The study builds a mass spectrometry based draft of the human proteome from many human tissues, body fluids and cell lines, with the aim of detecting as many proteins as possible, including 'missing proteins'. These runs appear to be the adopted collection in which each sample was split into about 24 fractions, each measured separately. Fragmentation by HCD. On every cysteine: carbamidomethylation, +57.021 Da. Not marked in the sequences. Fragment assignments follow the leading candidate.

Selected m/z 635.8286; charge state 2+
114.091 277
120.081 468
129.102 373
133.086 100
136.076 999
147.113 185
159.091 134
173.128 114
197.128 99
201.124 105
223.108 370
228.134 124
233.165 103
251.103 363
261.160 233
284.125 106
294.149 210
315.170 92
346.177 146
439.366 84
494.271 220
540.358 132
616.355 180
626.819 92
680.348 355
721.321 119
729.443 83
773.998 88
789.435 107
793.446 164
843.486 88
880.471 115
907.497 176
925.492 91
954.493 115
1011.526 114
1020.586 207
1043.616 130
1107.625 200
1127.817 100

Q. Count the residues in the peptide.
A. 10 residues in total.

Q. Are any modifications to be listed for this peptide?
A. Yes, specifically oxidation on M9.

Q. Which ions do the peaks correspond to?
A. y(1)+ = 147.113, y(2)+ = 294.149, y(4)+ = 494.271, y(5)+ = 680.348, b(2)+ = 251.103, y(1)-H2O+ = 129.102, b(3)-H2O+ = 346.177, a(2)+ = 223.108, p-H2O++ = 626.819, internal SL-CO = 173.128, internal SL = 201.124, internal LN = 228.134, internal SLN = 315.170, Y immonium = 136.076, W immonium = 159.091

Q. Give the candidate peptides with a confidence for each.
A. YSLNLWSIM[Oxidation]K (confident)

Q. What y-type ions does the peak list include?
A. y1, y2, y4 and y5.

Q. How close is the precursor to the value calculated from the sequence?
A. theoretical_mz=635.8286; error=-0.1 ppm.